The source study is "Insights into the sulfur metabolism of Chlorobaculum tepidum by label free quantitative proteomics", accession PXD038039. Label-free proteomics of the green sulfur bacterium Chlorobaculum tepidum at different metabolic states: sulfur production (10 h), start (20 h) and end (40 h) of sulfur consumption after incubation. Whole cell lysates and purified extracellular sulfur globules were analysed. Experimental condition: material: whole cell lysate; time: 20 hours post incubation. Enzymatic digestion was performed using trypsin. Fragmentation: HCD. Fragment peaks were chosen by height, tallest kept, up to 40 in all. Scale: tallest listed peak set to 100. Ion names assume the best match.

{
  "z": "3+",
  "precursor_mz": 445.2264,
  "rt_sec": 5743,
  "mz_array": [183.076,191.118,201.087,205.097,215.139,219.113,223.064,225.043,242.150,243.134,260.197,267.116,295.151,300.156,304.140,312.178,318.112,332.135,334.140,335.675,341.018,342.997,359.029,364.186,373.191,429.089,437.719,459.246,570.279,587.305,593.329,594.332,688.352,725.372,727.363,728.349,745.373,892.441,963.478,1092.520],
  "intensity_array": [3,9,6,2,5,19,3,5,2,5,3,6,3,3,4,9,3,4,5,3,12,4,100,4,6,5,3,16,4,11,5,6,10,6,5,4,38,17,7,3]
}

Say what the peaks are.
312.178 → y2
459.246 → y3
587.305 → y4
688.352 → y5
745.373 → y6
373.191 → y6^2+
892.441 → y7
963.478 → y8
1092.520 → y9
242.150 → b3
295.151 → y2-NH3
570.279 → y4-NH3
335.675 → y5-H2O^2+
727.363 → y6-H2O
728.349 → y6-NH3
364.186 → y6-H2O^2+
437.719 → y7-H2O^2+
300.156 → internal GIE

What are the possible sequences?
AGIEAFGTQFHR (prob. 99%)

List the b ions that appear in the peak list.
b3.